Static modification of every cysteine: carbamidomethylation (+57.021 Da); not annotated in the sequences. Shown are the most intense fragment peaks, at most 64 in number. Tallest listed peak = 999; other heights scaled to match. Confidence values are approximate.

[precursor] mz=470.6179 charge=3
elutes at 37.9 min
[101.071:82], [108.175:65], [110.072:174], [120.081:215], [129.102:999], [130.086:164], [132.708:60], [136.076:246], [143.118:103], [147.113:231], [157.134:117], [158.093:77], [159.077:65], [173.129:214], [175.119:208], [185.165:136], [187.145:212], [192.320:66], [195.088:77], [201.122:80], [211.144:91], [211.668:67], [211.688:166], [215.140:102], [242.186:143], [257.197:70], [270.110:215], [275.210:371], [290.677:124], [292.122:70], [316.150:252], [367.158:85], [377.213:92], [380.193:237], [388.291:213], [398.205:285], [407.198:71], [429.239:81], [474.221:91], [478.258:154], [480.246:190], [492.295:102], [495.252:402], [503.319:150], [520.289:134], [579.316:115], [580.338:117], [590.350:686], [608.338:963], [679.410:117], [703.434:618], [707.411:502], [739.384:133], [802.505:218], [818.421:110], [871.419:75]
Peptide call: KPGDPLVISDIKK [very high]
Formula: C64H112N16O19
Theoretical neutral mass: 1408.8290 Da
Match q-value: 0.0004
Residues the ladder does not order: K1-D4
Identified fragments: y1-H2O (129.102), y1-NH3 (130.086), y1 (147.113), int IS-CO (173.129), int IS (201.122), int PL (211.144), int IK (242.186), y2-H2O (257.197), int PGD (270.110), y2 (275.210), int ISD (316.150), int PGDP (367.158), b4-H2O (380.193), y3 (388.291), b4 (398.205), int PGDPL (480.246), b5 (495.252), y4 (503.319), int PGDPLV (579.316), y5 (590.350), b6 (608.338), a7 (679.410), y6 (703.434), b7 (707.411), y7 (802.505)

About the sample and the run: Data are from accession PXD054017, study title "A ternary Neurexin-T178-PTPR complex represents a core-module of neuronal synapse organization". The study's record names Mus musculus and Rattus norvegicus. Proteolysis: trypsin.